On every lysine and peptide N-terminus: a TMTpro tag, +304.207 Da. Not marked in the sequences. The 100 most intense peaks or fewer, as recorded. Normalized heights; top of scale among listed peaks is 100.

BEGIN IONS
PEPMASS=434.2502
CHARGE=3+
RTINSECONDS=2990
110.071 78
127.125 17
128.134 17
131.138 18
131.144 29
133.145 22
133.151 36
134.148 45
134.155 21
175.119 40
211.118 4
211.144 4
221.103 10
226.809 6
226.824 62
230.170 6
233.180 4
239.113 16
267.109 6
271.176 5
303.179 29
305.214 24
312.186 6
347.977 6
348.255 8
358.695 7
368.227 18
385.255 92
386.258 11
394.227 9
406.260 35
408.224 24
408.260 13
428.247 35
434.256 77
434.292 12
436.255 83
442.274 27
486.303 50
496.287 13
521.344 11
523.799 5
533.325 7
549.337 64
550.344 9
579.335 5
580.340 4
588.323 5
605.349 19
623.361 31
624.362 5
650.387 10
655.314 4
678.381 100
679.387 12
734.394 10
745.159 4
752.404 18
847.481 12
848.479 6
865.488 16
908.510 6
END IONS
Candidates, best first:
  MLQ(deam)HTPIR - high
Chemical formula: C51[13C]7H98N14[15N]2O15S
Precursor mass error: -0.5 ppm
Intensity explained: 78%
Bond coverage: 6 of 7
Order not fixed by the main ion series: P6-I7
Fragment ions: imm H at 110.071, tag reporter at 127.125, tag reporter at 128.134, tag reporter at 131.138, tag reporter at 131.144, tag reporter at 133.145, tag reporter at 133.151, tag reporter at 134.148, tag reporter at 134.155, y1 at 175.119, int(HT-CO) at 211.118, int(PI) at 211.144, int(HT-H2O) at 221.103, int(HT) at 239.113, int(Q(deam)H) at 267.109, y2-NH3 at 271.176, y5-H2O++ at 303.179, intact tag at 305.214, y5++ at 312.186, y3-NH3 at 368.227, y3 at 385.255, y3 iso1 at 386.258, b4++ at 408.224, a1 at 408.260, prec-H2O+++ at 428.247, b1 at 436.255, y4 at 486.303, a2 at 521.344, b2 at 549.337, b2 iso1 at 550.344, y5-H2O at 605.349, y5 at 623.361, y5 iso1 at 624.362, a3 at 650.387, b3 at 678.381, b3 iso1 at 679.387, y6-H2O at 734.394, y6 at 752.404, y7-H2O at 847.481, y7-H2O iso1 at 848.479, y7 at 865.488

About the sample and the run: Proteolysis was carried out with trypsin. Recorded on Orbitrap Fusion Lumos.